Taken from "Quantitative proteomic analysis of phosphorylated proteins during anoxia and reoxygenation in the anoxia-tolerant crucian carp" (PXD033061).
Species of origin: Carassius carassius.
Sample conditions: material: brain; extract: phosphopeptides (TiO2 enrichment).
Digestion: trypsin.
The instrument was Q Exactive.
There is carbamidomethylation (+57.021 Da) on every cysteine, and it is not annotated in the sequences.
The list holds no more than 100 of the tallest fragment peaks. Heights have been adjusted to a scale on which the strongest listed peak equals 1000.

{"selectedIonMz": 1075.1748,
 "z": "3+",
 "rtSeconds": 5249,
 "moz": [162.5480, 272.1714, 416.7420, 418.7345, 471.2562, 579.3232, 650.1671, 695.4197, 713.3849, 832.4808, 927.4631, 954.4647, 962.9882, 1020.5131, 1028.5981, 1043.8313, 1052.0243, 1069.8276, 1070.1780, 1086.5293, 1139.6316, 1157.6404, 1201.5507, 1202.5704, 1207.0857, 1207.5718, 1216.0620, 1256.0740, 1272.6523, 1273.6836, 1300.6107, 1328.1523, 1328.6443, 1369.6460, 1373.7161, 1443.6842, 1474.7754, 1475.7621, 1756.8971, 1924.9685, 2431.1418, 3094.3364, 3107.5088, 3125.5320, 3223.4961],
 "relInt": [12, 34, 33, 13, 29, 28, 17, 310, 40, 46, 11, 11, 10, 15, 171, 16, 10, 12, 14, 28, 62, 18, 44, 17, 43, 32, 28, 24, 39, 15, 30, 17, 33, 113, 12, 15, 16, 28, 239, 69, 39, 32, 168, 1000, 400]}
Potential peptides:
- KINDLEGGQMDVS(+79.97)PGQTTDEPVHPVNIPR (firm, 99%)
Modified residues: phosphorylation on S13
Formula: C133H216N39O50PS
Monoisotopic mass: 3222.5017 Da
Matched intensity: 57%
Cleavages seen: 13 of 28
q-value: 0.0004
Neutral mass: 3222.503 Da
Fragment annotation:
ion	m/z
precursor	3223.4961
y6	695.4197
y16	1756.8971
y9	1028.5981
b13-H3PO4	1369.6460
y18-H3PO4	1924.9685
y10-H2O	1139.6316
y7	832.4808
b11	1201.5507
y23-H3PO4++	1207.0857
b6	713.3849
b23-H3PO4	2431.1418
y2	272.1714
y25-H3PO4++ M+1	1328.6443
y7++	416.7420
b12	1300.6107
b4	471.2562
b10	1086.5293
y10++	579.3232
b23-H3PO4++	1216.0620
y23++	1256.0740
y10	1157.6404
y25-H3PO4++	1328.1523
y13	1474.7754
y19-H3PO4++	1020.5131
y12	1373.7161
y18-H3PO4++	962.9882